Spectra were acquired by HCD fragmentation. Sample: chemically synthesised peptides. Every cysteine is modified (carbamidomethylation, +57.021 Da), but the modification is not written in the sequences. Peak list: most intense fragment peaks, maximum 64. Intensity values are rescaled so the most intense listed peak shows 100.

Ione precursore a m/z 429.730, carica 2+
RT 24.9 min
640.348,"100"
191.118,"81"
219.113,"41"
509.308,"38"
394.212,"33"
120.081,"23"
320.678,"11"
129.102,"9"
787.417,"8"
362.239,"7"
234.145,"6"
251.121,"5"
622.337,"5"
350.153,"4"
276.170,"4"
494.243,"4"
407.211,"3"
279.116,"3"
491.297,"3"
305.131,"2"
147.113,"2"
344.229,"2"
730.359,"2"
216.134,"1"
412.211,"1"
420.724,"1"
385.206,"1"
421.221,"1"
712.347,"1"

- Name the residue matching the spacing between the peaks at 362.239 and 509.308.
  Subtraction gives 147.069, which matches the residue mass of phenylalanine (F) (147.068).

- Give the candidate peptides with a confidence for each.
  1. AFMFKSK - 99%

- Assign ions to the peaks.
  147.113 y(1) | 234.145 y(2) | 362.239 y(3) | 509.308 y(4) | 640.348 y(5) | 320.678 y(5) 2+ | 787.417 y(6) | 394.212 y(6) 2+ | 219.113 b(2) | 350.153 b(3) | 712.347 b(6) | 129.102 y(1)-H2O | 216.134 y(2)-H2O | 344.229 y(3)-H2O | 491.297 y(4)-H2O | 622.337 y(5)-H2O | 385.206 y(6)-H2O 2+ | 191.118 a(2) | 420.724 precursor-H2O 2+ | 421.221 precursor-NH3 2+ | 251.121 int(FM-CO) | 276.170 int(FK) | 279.116 int(FM) | 407.211 int(MFK) | 494.243 int(MFKS) | 120.081 imm. F

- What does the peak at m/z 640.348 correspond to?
  That peak, m/z 640.348, is y(5): the last 5 residues (MFKSK), charge 1+.

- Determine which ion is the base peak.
  The annotation at m/z 640.348 is y(5), which stands for the last 5 residues (MFKSK), charge 1+.